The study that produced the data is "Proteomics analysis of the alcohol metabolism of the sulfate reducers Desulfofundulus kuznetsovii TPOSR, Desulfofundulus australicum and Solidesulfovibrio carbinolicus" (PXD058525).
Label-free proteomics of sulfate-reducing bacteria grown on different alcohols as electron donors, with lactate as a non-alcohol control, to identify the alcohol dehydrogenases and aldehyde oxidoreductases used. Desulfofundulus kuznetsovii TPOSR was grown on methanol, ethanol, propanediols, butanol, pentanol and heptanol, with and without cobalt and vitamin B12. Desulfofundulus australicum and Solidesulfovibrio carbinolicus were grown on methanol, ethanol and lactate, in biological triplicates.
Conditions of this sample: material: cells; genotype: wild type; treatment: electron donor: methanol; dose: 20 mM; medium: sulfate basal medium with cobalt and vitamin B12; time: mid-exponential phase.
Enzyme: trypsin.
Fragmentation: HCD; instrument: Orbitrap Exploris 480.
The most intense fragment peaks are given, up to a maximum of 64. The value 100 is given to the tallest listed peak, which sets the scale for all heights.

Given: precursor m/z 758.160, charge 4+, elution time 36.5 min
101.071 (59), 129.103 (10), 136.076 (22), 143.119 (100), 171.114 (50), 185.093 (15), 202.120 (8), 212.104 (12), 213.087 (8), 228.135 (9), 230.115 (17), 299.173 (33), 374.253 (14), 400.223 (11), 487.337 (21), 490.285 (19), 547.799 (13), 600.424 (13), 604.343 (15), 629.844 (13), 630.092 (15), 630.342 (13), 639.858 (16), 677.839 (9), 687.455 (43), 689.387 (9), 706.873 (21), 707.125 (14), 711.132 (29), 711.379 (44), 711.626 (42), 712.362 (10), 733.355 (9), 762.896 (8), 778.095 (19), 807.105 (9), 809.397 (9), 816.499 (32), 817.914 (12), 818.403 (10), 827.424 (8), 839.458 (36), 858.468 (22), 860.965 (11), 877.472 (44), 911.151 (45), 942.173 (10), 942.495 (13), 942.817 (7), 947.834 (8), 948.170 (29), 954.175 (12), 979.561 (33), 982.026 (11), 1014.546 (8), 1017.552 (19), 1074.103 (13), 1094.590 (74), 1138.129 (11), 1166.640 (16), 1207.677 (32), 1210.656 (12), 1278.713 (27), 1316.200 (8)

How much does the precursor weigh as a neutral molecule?
Taking the proton mass 1.00728 off the m/z and then multiplying by 4 gives 3028.611 Da.

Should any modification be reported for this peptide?
Nope.

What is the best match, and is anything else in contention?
{"AVQTGGPSGGALANKDLDVAIDYESLIARK": "99%"}

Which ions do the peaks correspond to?
immonium Q	101.071
y1-18	129.103
immonium Y	136.076
a2	143.119
b2	171.114
PS internal	185.093
QT-28 internal	202.120
GGP internal	212.104
VQ internal	228.135
QT internal	230.115
b3	299.173
y3	374.253
b4	400.223
y4	487.337
y8^2+	490.285
y9^2+	547.799
y5	600.424
y10^2+	604.343
y11^2+	639.858
y6	687.455
y12^2+	689.387
y22^3+	778.095
y23^3+	807.105
y7	816.499
b18-18^2+	817.914
b18-17^2+	818.403
y24^3+	839.458
y25^3+	858.468
y15^2+	860.965
y26^3+	877.472
y27^3+	911.151
y8	979.561
y17^2+	982.026
y18^2+	1017.552
y19^2+	1074.103
y9	1094.590
y21^2+	1138.129
y22^2+	1166.640
y10	1207.677
y11	1278.713

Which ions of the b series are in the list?
b2, b3 and b4.

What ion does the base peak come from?
The peak at m/z 143.119 comes from a2, that is, the first 2 residues (AV), charge 1+, minus CO.

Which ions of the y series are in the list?
y3, y4, y5, y6, y7, y8, y9, y10, y11, y12, y15, y17, y18, y19, y21, y22, y23, y24, y25, y26 and y27.